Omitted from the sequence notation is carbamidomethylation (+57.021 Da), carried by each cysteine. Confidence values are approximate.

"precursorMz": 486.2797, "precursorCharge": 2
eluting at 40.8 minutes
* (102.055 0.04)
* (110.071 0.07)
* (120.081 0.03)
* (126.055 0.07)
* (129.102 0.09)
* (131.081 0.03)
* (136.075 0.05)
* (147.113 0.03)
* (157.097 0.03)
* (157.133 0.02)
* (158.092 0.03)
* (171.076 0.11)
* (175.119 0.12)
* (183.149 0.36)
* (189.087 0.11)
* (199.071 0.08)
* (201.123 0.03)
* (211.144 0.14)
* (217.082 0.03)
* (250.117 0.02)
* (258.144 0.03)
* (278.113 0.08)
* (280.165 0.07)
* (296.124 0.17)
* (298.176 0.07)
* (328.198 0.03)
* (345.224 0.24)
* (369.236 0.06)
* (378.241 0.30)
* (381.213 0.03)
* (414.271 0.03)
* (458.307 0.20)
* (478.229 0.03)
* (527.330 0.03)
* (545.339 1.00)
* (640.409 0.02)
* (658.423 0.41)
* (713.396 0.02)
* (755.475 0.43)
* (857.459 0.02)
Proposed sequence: ESPLSLGLR [0.99]
Calculated mass: 970.5447 Da; Mass error: +0.1 ppm; Matched intensity: 84%; Cleavages seen: 6 of 8; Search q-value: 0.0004; Protein match: Striated muscle preferentially expressed protein kinase (SPEG, Q15772); Taxon: Homo sapiens; Residues whose order the peaks leave open: E1-S2, G7-L8
Interpreted peaks: a1 = 102.055, y1-NH3 = 158.092, y1 = 175.119, internal PL-CO = 183.149, a2 = 189.087, b2-H2O = 199.071, internal LS = 201.123, internal PL = 211.144, b2 = 217.082, internal SLG = 258.144, internal SPL-H2O = 280.165, b3-H2O = 296.124, internal SPL = 298.176, y3-NH3 = 328.198, y3 = 345.224, y7-H2O²⁺ = 369.236, y7²⁺ = 378.241, y4 = 458.307, y5-H2O = 527.330, y5 = 545.339, y6-H2O = 640.409, y6 = 658.423, y7 = 755.475

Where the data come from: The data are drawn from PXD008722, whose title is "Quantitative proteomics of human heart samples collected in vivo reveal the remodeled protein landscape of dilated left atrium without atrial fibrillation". The specimen is from Homo sapiens. Protease used: trypsin. Run on Q Exactive, fragmented with HCD.